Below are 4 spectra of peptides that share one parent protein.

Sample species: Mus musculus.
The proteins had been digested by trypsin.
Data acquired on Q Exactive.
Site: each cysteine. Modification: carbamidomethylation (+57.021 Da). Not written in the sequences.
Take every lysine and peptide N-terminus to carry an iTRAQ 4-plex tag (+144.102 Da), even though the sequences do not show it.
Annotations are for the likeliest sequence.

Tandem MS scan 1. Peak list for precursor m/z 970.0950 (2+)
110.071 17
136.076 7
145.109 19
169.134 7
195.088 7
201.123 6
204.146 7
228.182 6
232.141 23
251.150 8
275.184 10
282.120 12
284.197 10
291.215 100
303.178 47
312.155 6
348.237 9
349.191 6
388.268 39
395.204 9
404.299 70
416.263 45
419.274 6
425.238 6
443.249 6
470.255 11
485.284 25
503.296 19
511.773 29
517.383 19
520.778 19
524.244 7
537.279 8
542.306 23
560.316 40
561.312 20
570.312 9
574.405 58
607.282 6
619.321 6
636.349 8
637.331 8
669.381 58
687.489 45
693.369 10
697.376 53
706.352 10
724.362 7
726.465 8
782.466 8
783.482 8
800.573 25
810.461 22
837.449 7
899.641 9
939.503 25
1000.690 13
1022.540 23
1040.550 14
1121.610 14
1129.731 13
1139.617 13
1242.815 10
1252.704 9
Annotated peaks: 110.071 H immonium, 145.109 intact tag, 195.088 internal GH, 201.123 internal LS, 204.146 a1, 232.141 b1, 251.150 internal HL, 275.184 a2, 282.120 internal SGH, 284.197 internal ILG, 291.215 y1, 303.178 b2, 388.268 a3, 395.204 internal LSGH, 404.299 y2, 416.263 b3, 443.249 internal LETV, 470.255 b8++, 485.284 b4-H2O, 503.296 b4, 511.773 b9-H2O++, 517.383 y3, 520.778 b9++, 542.306 b5-H2O, 560.316 b5, 561.312 b10-H2O++, 570.312 b10++, 574.405 y4, 669.381 a6, 687.489 y5, 697.376 b6, 782.466 a7, 800.573 y6, 810.461 b7, 899.641 y7, 939.503 b8, 1000.690 y8, 1022.540 b9-H2O, 1040.550 b9, 1121.610 b10-H2O, 1129.731 y9, 1139.617 b10, 1242.815 y10, 1252.704 b11
Sequence: SALSGHLETVILGLLK (prob. 0.99)

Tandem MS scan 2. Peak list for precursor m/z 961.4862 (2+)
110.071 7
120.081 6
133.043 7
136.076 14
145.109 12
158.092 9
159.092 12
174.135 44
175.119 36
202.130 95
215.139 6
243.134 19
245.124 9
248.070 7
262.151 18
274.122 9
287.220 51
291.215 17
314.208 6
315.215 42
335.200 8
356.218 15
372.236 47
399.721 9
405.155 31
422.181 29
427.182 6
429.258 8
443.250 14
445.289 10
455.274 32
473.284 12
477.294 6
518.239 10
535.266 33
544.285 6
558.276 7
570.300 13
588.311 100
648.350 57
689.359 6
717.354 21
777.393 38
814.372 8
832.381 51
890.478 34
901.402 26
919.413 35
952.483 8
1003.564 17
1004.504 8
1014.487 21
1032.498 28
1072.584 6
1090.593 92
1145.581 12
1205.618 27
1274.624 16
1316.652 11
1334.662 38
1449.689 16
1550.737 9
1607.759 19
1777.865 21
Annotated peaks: 133.043 C(cam) immonium, 145.109 intact tag, 158.092 y1-NH3, 174.135 a1, 175.119 y1, 202.130 b1, 215.139 internal IE-CO, 243.134 internal IE, 245.124 y2-NH3, 248.070 internal CS, 262.151 y2, 274.122 internal IC, 287.220 a2, 314.208 internal SLI, 315.215 b2, 356.218 internal LIE, 372.236 b3, 405.155 y3-NH3, 422.181 y3, 443.250 internal SLIE, 445.289 a4, 455.274 b4-H2O, 473.284 b4, 518.239 y4-NH3, 535.266 y4, 570.300 b5-H2O, 588.311 b5, 648.350 y5, 689.359 a6, 717.354 b6, 777.393 y6, 814.372 b7-H2O, 832.381 b7, 890.478 y7, 901.402 b8-H2O, 919.413 b8, 952.483 precursor-H2O++, 1003.564 y8, 1004.504 a9, 1014.487 b9-H2O, 1032.498 b9, 1072.584 y9-H2O, 1090.593 y9, 1145.581 b10, 1205.618 y10, 1274.624 b11, 1316.652 y11-H2O, 1334.662 y11, 1449.689 y12, 1550.737 y13, 1607.759 y14
Sequence: GLGTDEDSLIEIICSR (prob. 0.99)

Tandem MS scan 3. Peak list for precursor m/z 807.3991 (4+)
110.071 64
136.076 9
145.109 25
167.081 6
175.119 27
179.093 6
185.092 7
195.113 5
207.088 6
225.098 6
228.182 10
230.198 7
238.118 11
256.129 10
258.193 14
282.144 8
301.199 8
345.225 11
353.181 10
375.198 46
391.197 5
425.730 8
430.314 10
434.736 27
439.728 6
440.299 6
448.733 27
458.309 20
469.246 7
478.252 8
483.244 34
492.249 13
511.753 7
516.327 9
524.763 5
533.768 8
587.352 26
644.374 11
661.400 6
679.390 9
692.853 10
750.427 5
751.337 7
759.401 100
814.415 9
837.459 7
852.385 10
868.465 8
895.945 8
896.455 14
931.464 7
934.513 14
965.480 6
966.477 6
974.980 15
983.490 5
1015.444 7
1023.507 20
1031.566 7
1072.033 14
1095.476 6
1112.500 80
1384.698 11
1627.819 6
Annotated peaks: 110.071 H immonium, 136.076 Y immonium, 145.109 intact tag, 167.081 internal PS-H2O, 175.119 y1, 185.092 internal PS, 195.113 internal PP, 207.088 internal HS-H2O, 225.098 internal HS, 230.198 a1, 238.118 internal PSA-H2O, 256.129 internal PSA, 258.193 b1, 282.144 internal PPS, 345.225 b2, 353.181 internal PPSA, 375.198 y3, 430.314 a3, 439.728 b7-H2O++, 440.299 b3-H2O, 448.733 b7++, 458.309 b3, 483.244 b8-H2O++, 492.249 b8++, 516.327 internal GSVK, 533.768 b9-H2O++, 587.352 b4, 644.374 b5, 692.853 y10++, 751.337 y6, 759.401 b6, 814.415 y13++, 852.385 y7, 868.465 a7, 895.945 y14++, 896.455 b7, 931.464 y15++, 965.480 b8-H2O, 966.477 b8-H2O M+1, 974.980 y16++, 983.490 b8, 1015.444 y8, 1023.507 y17++, 1072.033 y18++, 1095.476 y9-NH3, 1112.500 y9, 1384.698 y10, 1627.819 y13
Sequence: LSLEGDHSTPPSAYGSVKPYTNFDAER (prob. 0.99)

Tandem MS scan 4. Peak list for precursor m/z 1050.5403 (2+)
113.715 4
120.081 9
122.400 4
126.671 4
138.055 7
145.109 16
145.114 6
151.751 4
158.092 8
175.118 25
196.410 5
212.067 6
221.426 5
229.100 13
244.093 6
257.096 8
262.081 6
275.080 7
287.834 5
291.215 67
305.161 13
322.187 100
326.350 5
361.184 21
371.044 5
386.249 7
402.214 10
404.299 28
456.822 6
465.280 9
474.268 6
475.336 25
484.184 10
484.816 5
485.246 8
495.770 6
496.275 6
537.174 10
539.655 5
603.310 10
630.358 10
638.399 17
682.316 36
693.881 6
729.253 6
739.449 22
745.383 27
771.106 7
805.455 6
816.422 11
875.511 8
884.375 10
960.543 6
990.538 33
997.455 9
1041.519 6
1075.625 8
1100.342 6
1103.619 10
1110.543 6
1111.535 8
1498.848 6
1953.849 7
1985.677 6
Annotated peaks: 120.081 F immonium, 145.109 intact tag, 158.092 y1-NH3, 175.118 y1, 305.161 y2-NH3, 322.187 y2, 361.184 b2, 474.268 b3, 603.310 b4, 630.358 internal DLEK, 682.316 y6, 875.511 b5, 884.375 y8, 990.538 b6, 997.455 y9, 1075.625 a7, 1103.619 b7, 1110.543 y10
Sequence: TDLEKDIISDTSGDFR (prob. 0.99)

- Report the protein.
  Annexin A2 (Anxa2, P07356).

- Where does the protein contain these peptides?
  LSLEGDHSTPPSAYGSVKPYTNFDAER (11-37), SALSGHLETVILGLLK (89-104), GLGTDEDSLIEIICSR (120-135), TDLEKDIISDTSGDFR (153-168).

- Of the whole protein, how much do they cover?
  The coverage comes to 75 of 339 residues, or 22%.